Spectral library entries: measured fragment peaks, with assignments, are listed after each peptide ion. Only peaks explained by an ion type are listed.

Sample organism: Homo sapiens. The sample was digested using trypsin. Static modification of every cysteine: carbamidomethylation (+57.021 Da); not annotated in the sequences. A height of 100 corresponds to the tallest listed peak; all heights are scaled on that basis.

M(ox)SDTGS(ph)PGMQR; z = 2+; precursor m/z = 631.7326
332.0873 / 13 b3-H2O; 350.1046 / 30 b3; 451.1491 / 36 b4; 577.1934 / 22 b6-H3PO4; 582.7390 / 53 parent-H3PO4++; 588.2914 / 100 y5
622.7250 / 44 parent-H2O++; 657.3123 / 33 y6-H3PO4; 815.3839 / 33 y8-H3PO4; 913.3603 / 52 y8; 930.4123 / 18 y9-H3PO4; 1028.3929 / 22 y9
1115.4172 / 24 y10
Confidence: 0.99